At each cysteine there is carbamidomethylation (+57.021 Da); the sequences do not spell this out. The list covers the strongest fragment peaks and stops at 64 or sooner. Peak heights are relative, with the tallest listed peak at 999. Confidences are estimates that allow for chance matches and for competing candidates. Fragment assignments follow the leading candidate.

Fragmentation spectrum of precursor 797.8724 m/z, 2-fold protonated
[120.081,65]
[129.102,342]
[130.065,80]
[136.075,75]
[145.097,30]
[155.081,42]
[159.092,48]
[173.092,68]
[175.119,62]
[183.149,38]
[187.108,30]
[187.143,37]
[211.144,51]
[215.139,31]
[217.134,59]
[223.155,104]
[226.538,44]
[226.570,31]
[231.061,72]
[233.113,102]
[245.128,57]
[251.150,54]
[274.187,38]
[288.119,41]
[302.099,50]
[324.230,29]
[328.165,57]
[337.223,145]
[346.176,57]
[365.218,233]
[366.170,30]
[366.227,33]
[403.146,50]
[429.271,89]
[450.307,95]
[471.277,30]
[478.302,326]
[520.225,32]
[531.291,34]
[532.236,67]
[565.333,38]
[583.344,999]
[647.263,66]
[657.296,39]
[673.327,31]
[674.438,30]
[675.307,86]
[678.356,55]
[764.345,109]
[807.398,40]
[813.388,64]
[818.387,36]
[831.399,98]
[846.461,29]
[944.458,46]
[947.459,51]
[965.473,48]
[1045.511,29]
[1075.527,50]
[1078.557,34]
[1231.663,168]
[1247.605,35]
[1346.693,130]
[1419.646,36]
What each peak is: {"233.11": "y2 +DV", "520.23": "y5 +TAD", "764.35": "y7 +PF", "673.33": "b6", "831.40": "b8 +GT", "1075.53": "b10 +PF", "1247.61": "b12 +TA", "813.39": "b8-H2O", "129.10": "a2", "120.08": "imm. F", "159.09": "imm. W"}
Putative peptide: GVKWSDGTPFTADDV (prob. 90%)
Chemical formula: C71H103N17O25
Monoisotopic mass: 1593.7311 Da
Backbone bonds with an ion: 5 of 14
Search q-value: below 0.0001
From protein: ABC-type dipeptide transport system, periplasmic component (Ferpe_1837, H9UEE5)
Residues: 107-121
Taxon: Fervidobacterium pennivorans
Measured neutral mass: 1593.730 Da
Termini: one end was not made by the enzyme
Residues whose order the peaks leave open: G1-D6, G7-T8, P9-F10, T11-A12, D14-V15

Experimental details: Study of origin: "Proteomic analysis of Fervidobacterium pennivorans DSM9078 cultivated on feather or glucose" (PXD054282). The sample analysed here came from Fervidobacterium pennivorans DSM 9078. Experimental condition: strain: DSM 9078; genome: CP003260. The digestion used trypsin. Acquired on Orbitrap Exploris 480.